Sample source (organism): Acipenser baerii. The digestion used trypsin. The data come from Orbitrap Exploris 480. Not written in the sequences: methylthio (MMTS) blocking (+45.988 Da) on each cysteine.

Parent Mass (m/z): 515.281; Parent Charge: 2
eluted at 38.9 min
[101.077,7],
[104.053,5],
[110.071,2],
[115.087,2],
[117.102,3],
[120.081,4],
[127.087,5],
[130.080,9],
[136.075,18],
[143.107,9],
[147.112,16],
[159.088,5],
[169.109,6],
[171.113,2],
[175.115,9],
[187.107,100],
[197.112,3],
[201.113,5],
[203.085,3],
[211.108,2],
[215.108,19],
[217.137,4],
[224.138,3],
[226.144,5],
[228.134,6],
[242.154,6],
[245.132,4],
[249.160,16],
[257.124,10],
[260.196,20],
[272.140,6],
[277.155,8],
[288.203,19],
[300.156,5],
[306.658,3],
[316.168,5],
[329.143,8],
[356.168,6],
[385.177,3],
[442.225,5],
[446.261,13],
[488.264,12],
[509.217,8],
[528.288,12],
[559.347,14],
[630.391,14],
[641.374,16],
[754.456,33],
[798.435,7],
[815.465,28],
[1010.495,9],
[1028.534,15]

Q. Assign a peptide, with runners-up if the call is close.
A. DVNAAIAN(deam)IK
Conf.: 98%

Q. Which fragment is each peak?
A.
m/z 147.112: y1+ +K
m/z 260.196: y2+ +I
m/z 446.261: y4+ +AN(deam)
m/z 559.347: y5+ +I
m/z 630.391: y6+ +A
m/z 815.465: y8+ +NA
m/z 329.143: b3+ +DVN
m/z 798.435: y8-NH3+
m/z 187.107: a2+
m/z 257.124: int NAA
m/z 300.156: int IAN(deam)

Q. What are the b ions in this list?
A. b3.

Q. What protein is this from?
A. Tubulin alpha-1C chain (EOD39_8755, A0A444U2W1, Acipenser ruthenus), residues 509 to 518 (other genes whose proteins hold it: 2).

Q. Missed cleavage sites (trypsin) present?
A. No site was missed.